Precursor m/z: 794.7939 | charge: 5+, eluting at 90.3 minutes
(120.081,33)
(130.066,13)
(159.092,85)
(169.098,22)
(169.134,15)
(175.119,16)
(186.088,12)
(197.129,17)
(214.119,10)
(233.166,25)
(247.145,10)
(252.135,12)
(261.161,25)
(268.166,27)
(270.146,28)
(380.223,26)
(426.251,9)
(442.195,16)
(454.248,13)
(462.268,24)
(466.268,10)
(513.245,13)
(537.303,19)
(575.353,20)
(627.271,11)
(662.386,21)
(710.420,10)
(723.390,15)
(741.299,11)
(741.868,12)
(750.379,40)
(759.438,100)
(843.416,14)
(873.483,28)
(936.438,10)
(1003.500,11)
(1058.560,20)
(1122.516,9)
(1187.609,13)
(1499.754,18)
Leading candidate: LFATEATSDWLNANNVPATPVAWPSQEGQNPSLSSIR selected as M+1 [tentative]; else LFATEATSDWLNANN(+0.98)VPATPVAWPSQEGQNPSLSSIR [speculative]; else LFATEATSDWLNAN(+0.98)NVPATPVAWPSQEGQNPSLSSIR [speculative]; else LFATEATSDWLN(+0.98)ANNVPATPVAWPSQEGQNPSLSSIR [speculative]
Protein match: Carbamoyl-phosphate synthase [ammonia], mitochondrial (CPS1, P31327)
Taxon: Homo sapiens
Precursor neutral mass: 3968.933 Da (M+1 peak)
Ion assignments (top candidate): 175.12 is y(1) +R, 462.27 is y(4) +SSI, 575.35 is y(5) +L, 662.39 is y(6) +S, 759.44 is y(7) +P, 380.22 is y(7)(2+), 873.48 is y(8) +N, 1058.56 is y(10) +GQ, 1187.61 is y(11) +E, 1499.75 is y(14) +PSQ, 750.38 is y(14)(2+), 843.42 is y(15)(2+) +W, 261.16 is b(2) +LF, 936.44 is b(9), 1122.52 is b(10) +W, 741.87 is y(14)-NH3(2+), 233.17 is a(2), 169.10 is int. PA, 169.13 is int. VP-CO, 186.09 is int. NA, 197.13 is int. VP, 214.12 is int. NV, 252.14 is int. PAT-H2O, 268.17 is int. VPA, 270.15 is int. PAT, 442.20 is int. PSQE, 454.25 is int. PVAW, 466.27 is int. PATPV, 537.30 is int. PATPVA, 120.08 is imm. F, 159.09 is imm. W

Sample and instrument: organism=Homo sapiens. Sample details: material: liver tissue; method: LC-MS/MS, Q Exactive HF. The digestion used trypsin. Ions fragmented via HCD.